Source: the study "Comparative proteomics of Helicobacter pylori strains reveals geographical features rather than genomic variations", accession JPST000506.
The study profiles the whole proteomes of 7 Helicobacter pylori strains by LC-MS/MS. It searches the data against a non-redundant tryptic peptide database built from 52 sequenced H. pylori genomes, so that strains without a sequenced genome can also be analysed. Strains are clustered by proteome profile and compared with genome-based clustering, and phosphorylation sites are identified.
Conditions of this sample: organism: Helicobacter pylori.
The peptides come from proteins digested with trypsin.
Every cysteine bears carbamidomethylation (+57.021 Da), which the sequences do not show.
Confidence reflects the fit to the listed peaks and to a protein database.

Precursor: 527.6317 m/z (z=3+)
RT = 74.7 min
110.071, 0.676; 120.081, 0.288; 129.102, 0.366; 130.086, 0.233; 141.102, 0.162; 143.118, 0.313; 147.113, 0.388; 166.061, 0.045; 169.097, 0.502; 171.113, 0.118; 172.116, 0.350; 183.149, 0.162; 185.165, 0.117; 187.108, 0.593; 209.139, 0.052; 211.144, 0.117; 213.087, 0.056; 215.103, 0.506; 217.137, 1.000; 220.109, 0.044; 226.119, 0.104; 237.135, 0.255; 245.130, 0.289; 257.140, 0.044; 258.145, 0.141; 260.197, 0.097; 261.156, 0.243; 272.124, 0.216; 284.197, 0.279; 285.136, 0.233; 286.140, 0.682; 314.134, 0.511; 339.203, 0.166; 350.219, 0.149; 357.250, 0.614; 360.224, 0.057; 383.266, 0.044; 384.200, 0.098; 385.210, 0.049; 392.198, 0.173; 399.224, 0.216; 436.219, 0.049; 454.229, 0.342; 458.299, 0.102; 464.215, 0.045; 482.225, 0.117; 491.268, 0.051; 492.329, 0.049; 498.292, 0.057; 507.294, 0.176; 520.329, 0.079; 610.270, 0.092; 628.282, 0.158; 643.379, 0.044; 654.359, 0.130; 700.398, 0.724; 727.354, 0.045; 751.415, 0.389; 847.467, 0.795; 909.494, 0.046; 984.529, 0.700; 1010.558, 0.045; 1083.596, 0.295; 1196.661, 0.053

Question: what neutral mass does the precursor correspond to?
Evaluating 3 × (m/z − 1.00728) gives 1579.873 Da.

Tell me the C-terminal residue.
Lysine, i.e. K.

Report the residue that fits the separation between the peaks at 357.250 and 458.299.
The step is 101.049; threonine (T) has residue mass 101.048 and matches it.

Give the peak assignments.
147.113 = y1 +K, 260.197 = y2 +L, 357.250 = y3 +P, 458.299 = y4 +T, 643.379 = y6 +GQ, 700.398 = y7 +G, 847.467 = y8 +F, 984.529 = y9 +H, 1083.596 = y10 +V, 215.103 = b2 +VD, 272.124 = b3 +G, 385.210 = b4 +I, 498.292 = b5 +I, 129.102 = y1-H2O, 130.086 = y1-NH3, 187.108 = a2, 143.118 = GI-CO internal, 171.113 = GI internal, 183.149 = PL-CO internal, 209.139 = VH-CO internal, 211.144 = PL internal, 237.135 = VH internal, 257.140 = HF-CO internal, 284.197 = GII internal, 285.136 = HF internal, 286.140 = DGI internal, 350.219 = IVH internal, 383.266 = GIIV internal, 384.200 = VHF internal, 399.224 = DGII internal, 110.071 = imm. H, 120.081 = imm. F

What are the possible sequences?
VDGIIVHFGGQTPLK [firm, 99%]